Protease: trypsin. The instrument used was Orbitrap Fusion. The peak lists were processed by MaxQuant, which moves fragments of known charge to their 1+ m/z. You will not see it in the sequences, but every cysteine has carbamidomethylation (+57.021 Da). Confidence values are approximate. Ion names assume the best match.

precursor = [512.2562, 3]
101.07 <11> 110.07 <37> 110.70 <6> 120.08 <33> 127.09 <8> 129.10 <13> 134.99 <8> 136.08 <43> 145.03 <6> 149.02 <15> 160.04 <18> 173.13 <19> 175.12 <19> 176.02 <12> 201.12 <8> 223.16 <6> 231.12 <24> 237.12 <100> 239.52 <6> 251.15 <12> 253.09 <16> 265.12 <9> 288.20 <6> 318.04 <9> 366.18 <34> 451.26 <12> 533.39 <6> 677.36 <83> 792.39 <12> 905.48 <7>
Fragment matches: 175.12 (y1) | 288.20 (y2) | 451.26 (y3) | 677.36 (y5) | 792.39 (y6) | 265.12 (b2) | 237.12 (a2) | 251.15 (HL internal) | 253.09 (DH internal) | 366.18 (LDH internal) | 110.07 (immonium H) | 136.08 (immonium Y)
Best match: TYLDHLDPEYLR (99%)
Chemical formula: C70H103N17O22 | Theoretical neutral mass: 1533.7464 Da | Error: +0.3 ppm | Intensity explained: 64% | Order not fixed by the main ion series: T1-Y2, L3-L6, P8-E9